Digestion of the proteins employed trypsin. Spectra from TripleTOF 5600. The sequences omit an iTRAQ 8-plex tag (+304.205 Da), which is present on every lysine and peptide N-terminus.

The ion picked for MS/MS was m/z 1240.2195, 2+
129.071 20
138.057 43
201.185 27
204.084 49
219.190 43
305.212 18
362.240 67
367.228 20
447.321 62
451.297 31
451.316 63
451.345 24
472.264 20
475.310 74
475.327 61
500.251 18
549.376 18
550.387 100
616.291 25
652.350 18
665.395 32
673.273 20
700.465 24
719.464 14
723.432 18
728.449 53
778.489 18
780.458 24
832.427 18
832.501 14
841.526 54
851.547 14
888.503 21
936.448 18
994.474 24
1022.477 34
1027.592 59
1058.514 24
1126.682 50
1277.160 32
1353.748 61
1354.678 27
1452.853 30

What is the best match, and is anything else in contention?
{"GLPGVLWVLPDSYIDVK": "almost certain"}

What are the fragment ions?
m/z 451.316: y1
m/z 550.387: y2
m/z 778.489: y4
m/z 1353.748: y9
m/z 1452.853: y10
m/z 362.240: b1
m/z 475.310: b2
m/z 728.449: b5
m/z 841.526: b6
m/z 1126.682: b8
m/z 447.321: a2
m/z 700.465: a5
m/z 305.212: cleaved tag

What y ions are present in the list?
y1, y2, y4, y9 and y10.

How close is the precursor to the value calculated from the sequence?
The calculated m/z is 1240.2247, so the error is -4.2 ppm.

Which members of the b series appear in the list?
b1, b2, b5, b6 and b8.